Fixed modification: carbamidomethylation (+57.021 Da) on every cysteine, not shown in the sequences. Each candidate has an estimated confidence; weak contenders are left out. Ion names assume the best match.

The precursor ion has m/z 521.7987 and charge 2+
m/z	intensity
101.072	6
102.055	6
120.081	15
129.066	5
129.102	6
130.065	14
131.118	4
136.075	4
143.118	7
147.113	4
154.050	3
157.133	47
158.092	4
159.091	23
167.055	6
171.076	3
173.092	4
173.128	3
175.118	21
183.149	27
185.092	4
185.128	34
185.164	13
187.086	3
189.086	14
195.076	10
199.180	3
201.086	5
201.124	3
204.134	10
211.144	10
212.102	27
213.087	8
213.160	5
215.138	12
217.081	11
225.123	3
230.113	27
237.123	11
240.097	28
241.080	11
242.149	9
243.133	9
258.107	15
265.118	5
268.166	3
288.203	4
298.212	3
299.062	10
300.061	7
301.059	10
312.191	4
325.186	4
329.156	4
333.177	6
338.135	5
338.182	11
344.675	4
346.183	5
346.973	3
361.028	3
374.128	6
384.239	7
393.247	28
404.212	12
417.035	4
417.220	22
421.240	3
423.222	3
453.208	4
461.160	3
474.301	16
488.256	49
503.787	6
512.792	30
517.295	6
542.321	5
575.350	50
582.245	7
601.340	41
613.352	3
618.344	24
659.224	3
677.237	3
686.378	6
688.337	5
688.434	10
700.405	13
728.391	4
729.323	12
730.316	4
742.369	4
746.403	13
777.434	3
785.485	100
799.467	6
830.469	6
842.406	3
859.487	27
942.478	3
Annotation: a1 101.072, imm(E) 102.055, y1-NH3 158.092, y1 175.118, a2 230.113, b2-H2O 240.097, b2-NH3 241.080, b2 258.107, y2 288.203, internal PIT 312.191, b3-NH3 338.135, y7-H2O^2+ 384.239, y7^2+ 393.247, y4 474.301, p-H2O^2+ 512.792, y5 575.350, y6 688.434, y7 785.485
Putative IDs:
#1 QEPITSVLR | 0.99
Modifications: none | Molecular formula: C45H79N13O15 | Mass error: +0.9 ppm | Matched intensity: 33% | Cleavages seen: 6 of 8 | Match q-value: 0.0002 | Organism: Marchantia polymorpha | Neutral mass: 1041.583 Da

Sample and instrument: Source species: Marchantia polymorpha. For digestion, trypsin was used. The mass spectrometer used was Q Exactive Plus, with HCD as the fragmentation method.